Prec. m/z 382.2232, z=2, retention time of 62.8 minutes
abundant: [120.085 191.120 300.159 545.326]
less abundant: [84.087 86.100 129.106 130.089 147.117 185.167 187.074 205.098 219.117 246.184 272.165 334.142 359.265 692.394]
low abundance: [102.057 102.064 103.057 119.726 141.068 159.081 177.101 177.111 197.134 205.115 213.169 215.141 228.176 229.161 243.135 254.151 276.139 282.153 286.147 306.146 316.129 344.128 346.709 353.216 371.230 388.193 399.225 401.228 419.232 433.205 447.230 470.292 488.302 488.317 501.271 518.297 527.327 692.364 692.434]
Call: AFGEIVK, almost certain
Mods: none
Chemical formula: C36H58N8O10
Mass error: +5.6 ppm
Explained intensity: 47%
Bond coverage: 5 of 6
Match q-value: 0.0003
Species: Helicobacter pylori
Peak assignments:
545.33,y(5)
300.16,internal GEI
191.12,a(2)
246.18,y(2)
334.14,internal FGE
692.39,y(6)
359.27,y(3)
130.09,y(1)-NH3
219.12,b(2)
399.23,internal GEIV
447.23,internal FGEI
488.30,y(4)
102.06,Imm-E
276.14,b(3)
470.29,y(4)-H2O
527.33,y(5)-H2O
316.13,internal FGE-H2O
346.71,y(6) 2+

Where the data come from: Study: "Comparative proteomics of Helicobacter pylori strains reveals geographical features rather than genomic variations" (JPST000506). Conditions of this sample: organism: Helicobacter pylori. Protease used: trypsin.